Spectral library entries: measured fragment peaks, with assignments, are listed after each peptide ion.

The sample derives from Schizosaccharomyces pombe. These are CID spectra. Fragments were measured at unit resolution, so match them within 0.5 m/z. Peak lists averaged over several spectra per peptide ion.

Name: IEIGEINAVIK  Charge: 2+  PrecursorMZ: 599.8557
209.10 (3)
215.20 (11) a2
243.20 (33) b2
244.00 (5)
260.20 (4) y2
300.20 (5)
327.90 (3)
329.30 (2) y6++
355.20 (2)
356.30 (5) b3
359.40 (5) y3
413.50 (13)
430.40 (3) y4
441.50 (3)
479.00 (40) y9++
514.40 (14) a5
515.60 (2)
518.40 (2)
529.50 (29)
530.20 (5)
531.60 (3)
539.40 (2)
542.40 (5) b5
544.40 (16) y5
547.00 (5)
549.80 (2)
554.00 (3)
561.60 (5)
564.40 (44)
571.30 (9)
573.50 (21)
575.90 (3)
577.30 (4)
578.70 (7)
581.50 (15)
582.20 (17)
583.20 (7)
584.60 (6)
590.40 (19)
591.30 (25)
633.90 (3)
655.40 (4) b6
657.50 (17) y6
658.50 (5) y6 M+1
662.90 (4)
675.50 (3)
690.90 (4)
720.50 (3)
722.70 (7)
769.10 (6)
785.30 (7)
786.30 (7)
787.80 (4)
792.50 (2)
840.70 (3)
843.50 (63) y8
844.70 (13)
922.30 (3)
939.50 (7) b9
940.60 (6)
956.50 (100) y9
957.50 (46) y9 M+1
1035.50 (5) b10-NH3
1052.50 (6)
Match confidence: confident, 99%

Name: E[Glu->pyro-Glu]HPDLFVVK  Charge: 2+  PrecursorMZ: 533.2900
176.10 (6)
204.10 (2)
221.10 (13) a2
233.00 (8)
249.10 (29) b2
250.30 (2)
279.20 (6)
345.30 (3) y3
365.50 (2)
409.30 (8)
410.00 (4)
461.50 (5)
474.80 (2)
477.50 (2)
480.70 (3)
485.60 (2)
492.50 (7)
493.50 (2)
497.40 (3)
498.30 (2)
501.60 (4)
502.20 (2)
505.40 (2)
506.30 (2)
506.90 (4)
509.50 (2)
510.50 (4)
512.30 (2)
515.30 (6)
516.30 (3)
517.70 (9)
520.20 (2)
521.40 (3)
522.70 (2)
524.10 (25) precursor-H2O++
524.70 (6)
559.70 (3)
572.20 (2)
574.30 (5) b5
605.40 (7) y5
606.30 (2) y5 M+1
640.10 (2)
659.90 (36)
660.90 (4)
663.60 (3)
671.50 (2)
691.30 (8)
709.40 (2)
717.60 (11)
718.40 (5)
720.40 (6) y6
721.50 (4)
725.50 (2)
787.50 (4)
804.40 (8)
805.50 (4)
817.50 (100) y7
818.60 (24) y7 M+1
820.30 (7)
821.40 (2)
849.50 (4)
891.40 (2)
919.30 (5)
920.40 (3)
Match confidence: confident, 99%

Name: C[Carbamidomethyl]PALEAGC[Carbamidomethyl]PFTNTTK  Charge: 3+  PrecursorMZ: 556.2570
350.20 (23) b7++
358.70 (24)
374.50 (6)
384.60 (6)
391.20 (8)
395.90 (15) y7-H2O++
404.80 (100) y7++
430.30 (33) b8++
442.00 (4)
447.00 (5)
463.40 (5) y4
485.00 (8)
502.90 (13)
504.00 (5)
505.80 (6)
510.30 (5)
511.10 (7)
512.20 (5)
513.50 (5)
514.30 (7)
519.30 (6)
520.10 (10)
521.10 (17)
523.40 (5)
525.30 (7)
529.90 (19)
534.80 (18)
536.10 (16)
537.30 (19)
538.20 (32)
539.10 (10)
540.50 (10)
541.60 (6)
542.40 (5)
543.60 (25)
544.50 (19)
545.00 (12)
546.70 (45)
547.40 (42)
549.20 (9) y10++
571.30 (7) b5
601.50 (8)
602.70 (6)
629.50 (5)
637.40 (4)
642.30 (11) b6
655.50 (5)
662.60 (5)
664.30 (12)
676.10 (14)
681.30 (6)
699.20 (9) b7
709.60 (7)
710.40 (7)
711.60 (8)
713.50 (5)
726.90 (5)
732.40 (6)
790.40 (11)
791.50 (5)
808.40 (74) y7
809.50 (15) y7 M+1
859.40 (48) b8
860.30 (10) b8 M+1
Match confidence: confident, 99%

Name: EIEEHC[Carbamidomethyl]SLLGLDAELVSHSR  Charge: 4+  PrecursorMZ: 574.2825
376.30 (1)
379.80 (1)
388.80 (1)
395.30 (2)
433.10 (20) y12+++
434.10 (2)
449.70 (3) y8++
467.90 (2)
470.70 (2)
472.70 (1)
476.80 (4)
481.70 (16)
486.20 (2)
490.80 (10) b8-H2O++
499.60 (1)
507.40 (12) y9++
509.10 (2)
513.90 (2)
533.20 (1)
538.30 (3)
539.20 (3)
542.60 (5)
547.40 (23)
551.50 (1)
552.60 (2)
556.50 (3) b9++
560.10 (1)
561.60 (3)
562.80 (2)
564.00 (10) y10++
565.40 (12)
583.40 (1)
585.40 (1)
592.50 (100) y11++
593.40 (3)
598.90 (5)
612.70 (1)
632.20 (2)
635.70 (3)
641.80 (6)
649.00 (69) y12++
650.00 (2)
678.80 (4)
684.80 (10) y18+++
688.60 (1)
689.80 (2)
698.20 (1)
705.50 (4) y13++
706.60 (1)
722.60 (1)
728.00 (1)
729.60 (1)
752.80 (1)
780.30 (1)
849.30 (7)
850.30 (2)
867.30 (7) b7-H2O
868.30 (2) b7-H2O M+1
962.40 (3)
980.30 (28) b8-H2O
981.40 (8) b8-H2O M+1
982.40 (1)
1093.40 (1)
1150.50 (2)
Match confidence: confident, 99%

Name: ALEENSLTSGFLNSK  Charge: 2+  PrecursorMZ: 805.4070
348.20 (15) y3
441.00 (15)
461.40 (25) y4
557.50 (13)
608.40 (24) y5
627.20 (9) b6-NH3
644.30 (9) b6
663.50 (13)
665.40 (47) y6
666.50 (12) y6 M+1
696.10 (11)
704.70 (17)
713.60 (14) y13++
722.20 (12)
732.30 (10)
734.70 (10)
739.20 (13)
740.30 (30)
744.00 (9)
751.10 (14)
752.40 (83) y7
753.60 (15) y7 M+1
757.40 (16) b7
762.70 (14)
769.30 (19)
769.70 (53) y14++
770.70 (28)
772.50 (15)
774.10 (21)
774.80 (11)
778.40 (21)
779.30 (20)
782.90 (20)
787.30 (100)
788.10 (69)
788.60 (25)
789.60 (12)
793.30 (21)
794.10 (23)
796.30 (55) precursor-H2O++
797.00 (13)
836.50 (11)
840.50 (14) b8-H2O
841.40 (12)
853.40 (92) y8
854.40 (15) y8 M+1
858.40 (14) b8
909.70 (10)
914.30 (11)
927.50 (13) b9-H2O
945.30 (15)
966.50 (29) y9
967.50 (11) y9 M+1
985.40 (13) b10-NH3
1053.60 (25) y10
1056.60 (16)
1131.50 (13) b11-H2O
1149.50 (21) b11
1150.60 (10)
1167.60 (21) y11
1244.40 (12)
1262.60 (23) b12
1296.70 (12) y12
1376.70 (17) b13
Match confidence: confident, 99%

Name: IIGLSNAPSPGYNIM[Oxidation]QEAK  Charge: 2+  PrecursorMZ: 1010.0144
351.40 (3)
408.10 (1)
439.10 (1)
521.40 (9)
539.30 (3)
622.50 (5) y5
624.40 (2)
634.40 (10)
641.60 (3)
644.00 (4)
651.80 (4)
652.50 (11) b7-NH3
667.70 (3)
669.60 (14) b7
723.50 (4)
724.60 (4)
736.30 (2)
818.60 (3)
835.70 (12) b9-H2O
836.40 (7) b9-NH3
840.50 (3)
849.30 (11) y7
853.60 (13) b9
854.60 (4) b9 M+1
868.30 (2)
889.00 (11)
897.30 (23) y17++
938.30 (4)
946.30 (3)
948.40 (1)
957.40 (5)
978.30 (11)
991.40 (22)
992.30 (11)
1153.80 (4)
1166.50 (47) y10
1167.60 (16) y10 M+1
1170.60 (4) b12
1286.70 (9)
1288.00 (3)
1332.40 (2)
1350.50 (100) y12
1351.50 (43) y12 M+1
1421.90 (8) y13
1535.90 (3) y14
1536.90 (3) y14 M+1
1606.30 (1)
1622.70 (8) y15
1673.10 (2)
1686.00 (2)
Match confidence: confident, 99%